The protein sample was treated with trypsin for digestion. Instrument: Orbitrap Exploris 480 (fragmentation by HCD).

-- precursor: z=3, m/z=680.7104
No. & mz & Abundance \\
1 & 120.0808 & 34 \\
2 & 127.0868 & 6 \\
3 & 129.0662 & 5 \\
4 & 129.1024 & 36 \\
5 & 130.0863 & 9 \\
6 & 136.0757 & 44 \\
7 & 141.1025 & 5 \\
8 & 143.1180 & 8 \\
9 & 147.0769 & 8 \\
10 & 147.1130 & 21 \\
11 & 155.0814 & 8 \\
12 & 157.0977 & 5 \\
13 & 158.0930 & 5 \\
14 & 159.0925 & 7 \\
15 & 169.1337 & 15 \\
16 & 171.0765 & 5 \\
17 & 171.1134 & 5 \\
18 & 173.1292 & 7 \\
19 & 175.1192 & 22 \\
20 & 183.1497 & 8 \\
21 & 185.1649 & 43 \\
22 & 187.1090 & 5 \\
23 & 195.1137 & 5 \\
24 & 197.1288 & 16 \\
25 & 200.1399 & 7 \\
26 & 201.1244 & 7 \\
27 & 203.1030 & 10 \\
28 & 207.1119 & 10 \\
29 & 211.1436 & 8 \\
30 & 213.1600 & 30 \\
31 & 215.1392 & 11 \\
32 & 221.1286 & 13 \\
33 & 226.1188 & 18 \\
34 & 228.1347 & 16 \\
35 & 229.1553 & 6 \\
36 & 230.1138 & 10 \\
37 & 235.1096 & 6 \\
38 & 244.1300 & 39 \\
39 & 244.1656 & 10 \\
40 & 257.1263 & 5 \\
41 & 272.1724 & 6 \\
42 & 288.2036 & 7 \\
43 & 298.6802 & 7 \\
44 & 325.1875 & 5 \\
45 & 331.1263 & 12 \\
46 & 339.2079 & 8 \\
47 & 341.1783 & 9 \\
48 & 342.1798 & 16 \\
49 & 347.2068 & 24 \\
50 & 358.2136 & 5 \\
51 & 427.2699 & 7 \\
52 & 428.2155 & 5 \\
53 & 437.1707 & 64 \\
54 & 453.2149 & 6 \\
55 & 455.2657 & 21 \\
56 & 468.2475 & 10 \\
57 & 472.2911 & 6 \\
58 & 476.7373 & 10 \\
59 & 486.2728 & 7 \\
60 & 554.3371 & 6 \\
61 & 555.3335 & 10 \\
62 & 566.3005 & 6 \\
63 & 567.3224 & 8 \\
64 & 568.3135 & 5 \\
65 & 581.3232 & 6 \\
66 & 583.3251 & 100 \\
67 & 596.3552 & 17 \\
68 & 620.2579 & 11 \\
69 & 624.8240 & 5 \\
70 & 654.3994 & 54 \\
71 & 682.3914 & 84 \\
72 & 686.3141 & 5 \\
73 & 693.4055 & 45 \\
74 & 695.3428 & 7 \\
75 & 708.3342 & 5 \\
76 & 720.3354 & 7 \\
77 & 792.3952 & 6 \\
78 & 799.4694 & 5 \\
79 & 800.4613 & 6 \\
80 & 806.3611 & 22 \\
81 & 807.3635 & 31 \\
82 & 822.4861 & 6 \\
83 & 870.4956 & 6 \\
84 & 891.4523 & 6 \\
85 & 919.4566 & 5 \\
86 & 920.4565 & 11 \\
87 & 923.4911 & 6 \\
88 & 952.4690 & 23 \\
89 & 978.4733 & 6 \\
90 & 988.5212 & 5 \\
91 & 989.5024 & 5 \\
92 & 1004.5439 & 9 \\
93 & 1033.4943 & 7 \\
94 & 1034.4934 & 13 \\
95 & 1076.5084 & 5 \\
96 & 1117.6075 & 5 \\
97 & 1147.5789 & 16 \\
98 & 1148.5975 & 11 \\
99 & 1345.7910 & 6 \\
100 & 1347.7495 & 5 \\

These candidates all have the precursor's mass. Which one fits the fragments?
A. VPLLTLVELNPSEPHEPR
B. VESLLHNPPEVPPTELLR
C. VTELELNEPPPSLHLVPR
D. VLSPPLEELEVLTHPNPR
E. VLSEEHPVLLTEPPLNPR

The answer is E, VLSEEHPVLLTEPPLNPR.

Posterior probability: 0.99
Fragment annotation: 175.1192 [y(1)], 272.1724 [y(2)], 596.3552 [y(5)], 298.6802 [y(5)^2+], 693.4055 [y(6)], 347.2068 [y(6)^2+], 923.4911 [y(8)], 1345.7910 [y(12)], 213.1600 [b(2)], 695.3428 [b(6)], 792.3952 [b(7)], 891.4523 [b(8)], 1004.5439 [b(9)], 158.0930 [y(1)-NH3], 185.1649 [a(2)]